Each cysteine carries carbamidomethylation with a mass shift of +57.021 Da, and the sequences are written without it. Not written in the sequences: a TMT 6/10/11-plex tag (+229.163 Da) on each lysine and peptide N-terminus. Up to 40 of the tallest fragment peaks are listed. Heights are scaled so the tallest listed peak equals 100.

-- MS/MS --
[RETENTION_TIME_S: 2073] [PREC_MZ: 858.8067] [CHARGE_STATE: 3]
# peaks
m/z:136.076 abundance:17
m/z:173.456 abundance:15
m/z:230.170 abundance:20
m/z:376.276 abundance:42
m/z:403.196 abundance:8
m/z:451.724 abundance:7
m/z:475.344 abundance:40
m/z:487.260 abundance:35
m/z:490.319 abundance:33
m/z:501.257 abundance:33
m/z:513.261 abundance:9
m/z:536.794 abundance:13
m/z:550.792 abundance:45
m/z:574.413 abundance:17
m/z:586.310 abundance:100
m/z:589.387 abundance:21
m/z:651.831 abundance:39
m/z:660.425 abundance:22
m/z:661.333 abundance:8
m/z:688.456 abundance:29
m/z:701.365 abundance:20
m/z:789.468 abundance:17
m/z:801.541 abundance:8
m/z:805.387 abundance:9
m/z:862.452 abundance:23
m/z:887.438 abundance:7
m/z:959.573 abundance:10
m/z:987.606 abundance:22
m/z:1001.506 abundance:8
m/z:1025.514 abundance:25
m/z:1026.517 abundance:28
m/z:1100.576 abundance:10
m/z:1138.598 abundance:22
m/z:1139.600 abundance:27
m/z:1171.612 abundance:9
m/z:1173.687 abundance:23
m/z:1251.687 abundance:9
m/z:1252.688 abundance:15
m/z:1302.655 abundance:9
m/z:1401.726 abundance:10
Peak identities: y1 +K 376.276; y2 +V 475.344; y3 +V 574.413; y4 +N 688.456; y5 +L 801.541; y7 +EG 987.606; y8 +W 1173.687; b3 +YMH 661.333; b5 +SG 805.387; b5^2 403.196; b6^2 +P 451.724; b7 +V 1001.506; b7^2 501.257; b8 +V 1100.576; b8^2 550.792; b9 +A 1171.612; b9^2 586.310; b10 +M 1302.655; b10^2 651.831; b11 +V 1401.726; b11^2 701.365; b14^2 +WEG 887.438; Imm-Y 136.076; cleaved tag 230.170
Assignment: YMHSGPVVAMVWEGLNVVK
Conf.: very strong, 99%
Precursor mass error: +3.1 ppm; Cleavages seen: 14 of 18; Precursor neutral mass: 2573.398 Da; Order not fixed by the main ion series: Y1-H3, S4-G5, E13-G14

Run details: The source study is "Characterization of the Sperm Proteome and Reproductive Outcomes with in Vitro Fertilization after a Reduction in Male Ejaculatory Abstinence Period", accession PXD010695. Sampled organism(s): Homo sapiens. Conditions of this sample: material: sperm from semen; clinical group: normal. The digesting enzyme was trypsin. Run on Orbitrap Fusion, fragmented with HCD.